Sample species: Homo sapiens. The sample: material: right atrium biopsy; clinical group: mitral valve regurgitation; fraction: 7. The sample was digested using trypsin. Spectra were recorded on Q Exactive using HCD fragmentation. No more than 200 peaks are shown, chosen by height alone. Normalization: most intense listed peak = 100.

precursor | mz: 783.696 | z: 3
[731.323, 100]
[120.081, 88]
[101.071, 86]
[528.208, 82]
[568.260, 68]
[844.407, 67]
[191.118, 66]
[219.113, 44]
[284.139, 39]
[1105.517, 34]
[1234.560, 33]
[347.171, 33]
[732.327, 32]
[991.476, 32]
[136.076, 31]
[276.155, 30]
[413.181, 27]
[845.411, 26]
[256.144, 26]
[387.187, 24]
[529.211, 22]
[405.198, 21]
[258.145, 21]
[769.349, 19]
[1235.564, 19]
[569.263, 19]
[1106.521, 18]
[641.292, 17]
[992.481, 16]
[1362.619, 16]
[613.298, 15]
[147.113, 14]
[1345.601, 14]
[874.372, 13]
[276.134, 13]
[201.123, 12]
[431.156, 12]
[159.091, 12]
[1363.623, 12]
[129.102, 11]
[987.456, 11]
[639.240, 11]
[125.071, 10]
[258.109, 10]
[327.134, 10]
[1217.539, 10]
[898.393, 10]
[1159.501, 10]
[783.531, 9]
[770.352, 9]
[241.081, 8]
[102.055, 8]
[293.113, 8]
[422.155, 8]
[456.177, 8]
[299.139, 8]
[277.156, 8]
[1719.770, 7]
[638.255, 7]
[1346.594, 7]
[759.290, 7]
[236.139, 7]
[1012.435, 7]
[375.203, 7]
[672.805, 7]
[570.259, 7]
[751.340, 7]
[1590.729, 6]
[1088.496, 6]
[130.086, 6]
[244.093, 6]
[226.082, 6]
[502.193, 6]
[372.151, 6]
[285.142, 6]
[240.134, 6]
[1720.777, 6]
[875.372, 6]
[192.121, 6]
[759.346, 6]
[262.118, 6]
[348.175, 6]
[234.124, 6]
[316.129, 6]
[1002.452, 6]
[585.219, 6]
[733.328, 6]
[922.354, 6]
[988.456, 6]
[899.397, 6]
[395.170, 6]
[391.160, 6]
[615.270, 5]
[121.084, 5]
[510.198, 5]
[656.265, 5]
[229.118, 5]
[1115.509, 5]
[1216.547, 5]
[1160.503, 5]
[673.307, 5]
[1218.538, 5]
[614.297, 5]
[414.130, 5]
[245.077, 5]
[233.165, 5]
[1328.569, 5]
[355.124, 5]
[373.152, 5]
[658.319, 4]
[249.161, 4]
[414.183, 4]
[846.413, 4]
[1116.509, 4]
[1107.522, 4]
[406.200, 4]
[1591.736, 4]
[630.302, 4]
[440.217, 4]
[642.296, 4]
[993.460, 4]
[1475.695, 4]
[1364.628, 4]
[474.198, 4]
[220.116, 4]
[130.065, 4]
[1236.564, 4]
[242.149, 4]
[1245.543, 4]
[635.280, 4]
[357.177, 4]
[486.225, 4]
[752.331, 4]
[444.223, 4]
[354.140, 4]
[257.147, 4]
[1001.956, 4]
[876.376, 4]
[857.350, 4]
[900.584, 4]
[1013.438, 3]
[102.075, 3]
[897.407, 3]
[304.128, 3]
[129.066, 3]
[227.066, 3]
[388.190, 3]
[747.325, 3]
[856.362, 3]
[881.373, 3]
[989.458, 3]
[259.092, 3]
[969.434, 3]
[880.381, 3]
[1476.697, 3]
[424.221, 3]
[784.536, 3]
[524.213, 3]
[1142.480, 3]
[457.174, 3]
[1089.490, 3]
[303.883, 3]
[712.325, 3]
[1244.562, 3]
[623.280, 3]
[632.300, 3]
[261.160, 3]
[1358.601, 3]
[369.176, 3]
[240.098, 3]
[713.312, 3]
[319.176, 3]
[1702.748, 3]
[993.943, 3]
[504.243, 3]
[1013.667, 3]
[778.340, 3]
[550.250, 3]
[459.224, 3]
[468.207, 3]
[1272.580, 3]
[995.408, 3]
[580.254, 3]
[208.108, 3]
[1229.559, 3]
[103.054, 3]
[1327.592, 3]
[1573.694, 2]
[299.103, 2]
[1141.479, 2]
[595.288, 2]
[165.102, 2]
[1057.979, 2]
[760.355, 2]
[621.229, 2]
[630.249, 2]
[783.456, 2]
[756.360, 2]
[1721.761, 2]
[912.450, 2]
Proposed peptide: AFQPWEDIQENFLYYEEK
Chance of being right: 0.99
Modifications: none
Elemental formula: C111H149N23O34
Calculated monoisotopic mass: 2348.0637 Da
Share of listed intensity explained: 85%
Cleavages seen: 16 of 17
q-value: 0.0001
Protein match: C->U-editing enzyme APOBEC-2 (APOBEC2, Q9Y235)
Observed mass: 2348.066 Da
Residues whose order the peaks leave open: A1-F2
Marked peaks:
147.113	y1+
276.155	y2+
405.198	y3+
568.260	y4+
731.323	y5+
844.407	y6+
991.476	y7+
1105.517	y8+
1234.560	y9+
1362.619	y10+
1475.695	y11+
1590.729	y12+
1719.770	y13+
1001.956	y15++
219.113	b2+
347.171	b3+
444.223	b4+
630.302	b5+
759.346	b6+
874.372	b7+
987.456	b8+
1115.509	b9+
1244.562	b10+
1358.601	b11+
129.102	y1-H2O+
130.086	y1-NH3+
258.145	y2-H2O+
387.187	y3-H2O+
550.250	y4-H2O+
713.312	y5-H2O+
1088.496	y8-NH3+
1216.547	y9-H2O+
1217.539	y9-NH3+
1345.601	y10-NH3+
672.805	y10-H2O++
1573.694	y12-NH3+
1702.748	y13-NH3+
856.362	b7-H2O+
857.350	b7-NH3+
191.118	a2+
319.176	a3+
201.123	internal DI-CO
226.082	internal EN-H2O
227.066	internal ED-H2O
229.118	internal DI
233.165	internal FL-CO
234.124	internal NF-CO
240.098	internal QE-H2O
241.081	internal EE-H2O
242.149	internal IQ
244.093	internal EN
245.077	internal ED
249.161	internal LY-CO
256.144	internal PW-CO
258.109	internal QE
259.092	internal EE
261.160	internal FL
262.118	internal NF
276.134	internal FQ
277.156	internal LY
284.139	internal PW
293.113	internal YE
299.139	internal YY-CO
316.129	internal WE
327.134	internal YY
354.140	internal QEN-H2O
357.177	internal DIQ
372.151	internal QEN
373.152	internal ENF-H2O
375.203	internal NFL
391.160	internal ENF
395.170	internal PWE-H2O
413.181	internal PWE
422.155	internal YEE
424.221	internal FLY
431.156	internal WED
440.217	internal LYY
456.177	internal YYE
504.243	internal ENFL
528.208	internal PWED
569.263	internal LYYE
585.219	internal YYEE
641.292	internal PWEDI
769.349	internal PWEDIQ
101.071	immonium Q
102.055	immonium E
120.081	immonium F
136.076	immonium Y
159.091	immonium W
102.075	immonium Q isotope
121.084	immonium F isotope
192.121	a2+ isotope
220.116	b2+ isotope
257.147	internal PW-CO isotope
285.142	internal PW isotope
348.175	b3+ isotope
388.190	y3-H2O+ isotope
406.200	y3+ isotope
414.183	internal PWE isotope
529.211	internal PWED isotope
642.296	internal PWEDI isotope
673.307	y10-H2O++ isotope
732.327	y5+ isotope
733.328	y5+ 2nd isotope
760.355	b6+ isotope
770.352	internal PWEDIQ isotope
845.411	y6+ isotope
846.413	y6+ 2nd isotope
875.372	b7+ isotope
876.376	b7+ 2nd isotope
988.456	b8+ isotope
989.458	b8+ 2nd isotope
992.481	y7+ isotope
1002.452	y15++ isotope
1089.490	y8-NH3+ isotope
1106.521	y8+ isotope
1107.522	y8+ 2nd isotope
1116.509	b9+ isotope
1218.538	y9-NH3+ isotope
1235.564	y9+ isotope
1236.564	y9+ 2nd isotope
1346.594	y10-NH3+ isotope
1363.623	y10+ isotope
1364.628	y10+ 2nd isotope
1476.697	y11+ isotope
1591.736	y12+ isotope
1720.777	y13+ isotope